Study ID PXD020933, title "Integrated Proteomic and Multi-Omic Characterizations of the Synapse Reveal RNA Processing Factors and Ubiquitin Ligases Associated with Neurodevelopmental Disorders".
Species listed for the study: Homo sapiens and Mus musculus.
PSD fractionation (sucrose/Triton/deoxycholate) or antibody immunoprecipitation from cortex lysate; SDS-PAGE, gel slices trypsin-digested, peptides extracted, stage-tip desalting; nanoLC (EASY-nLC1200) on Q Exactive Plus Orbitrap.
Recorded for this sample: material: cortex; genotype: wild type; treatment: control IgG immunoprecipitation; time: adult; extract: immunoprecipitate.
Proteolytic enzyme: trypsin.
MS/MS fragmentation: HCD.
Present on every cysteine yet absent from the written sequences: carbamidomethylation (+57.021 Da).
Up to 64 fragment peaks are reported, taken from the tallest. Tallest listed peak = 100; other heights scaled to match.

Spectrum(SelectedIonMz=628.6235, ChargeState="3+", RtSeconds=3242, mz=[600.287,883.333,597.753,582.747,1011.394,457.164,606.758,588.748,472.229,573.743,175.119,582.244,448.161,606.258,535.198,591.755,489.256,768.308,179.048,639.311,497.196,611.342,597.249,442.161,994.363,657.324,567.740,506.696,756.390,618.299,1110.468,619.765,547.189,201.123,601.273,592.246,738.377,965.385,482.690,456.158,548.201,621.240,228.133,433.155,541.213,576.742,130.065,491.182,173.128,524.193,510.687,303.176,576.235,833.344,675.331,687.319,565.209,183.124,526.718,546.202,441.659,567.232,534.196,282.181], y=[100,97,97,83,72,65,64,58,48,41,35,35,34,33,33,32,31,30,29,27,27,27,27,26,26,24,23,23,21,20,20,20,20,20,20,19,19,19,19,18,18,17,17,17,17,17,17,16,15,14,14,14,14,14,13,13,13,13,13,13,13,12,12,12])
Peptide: VTQGTTSVVQS[+27.9949]FNRGDC
Confidence: fairly high, 90%
Lower-ranked matches: none
Molecular formula: C76H122N24O30S | Calculated mass: 1882.8479 Da | Precursor mass error: +0.4 ppm | Share of listed intensity explained: 23% | Bond coverage: 8 of 16 | Precursor neutral mass: 1882.849 Da | Order not shown by the fragments: V1-T2, Q3-S7, N13-D16
Fragment assignments: {"173.128": "a2+", "179.048": "y1+", "201.123": "b2+", "497.196": "y8-H2O++", "621.240": "y5+", "657.324": "b7-H2O+", "675.331": "b7+", "756.390": "b8-H2O+", "768.308": "y6+", "883.333": "y7+", "994.363": "y8-NH3+", "1011.394": "y8+", "1110.468": "y9+"}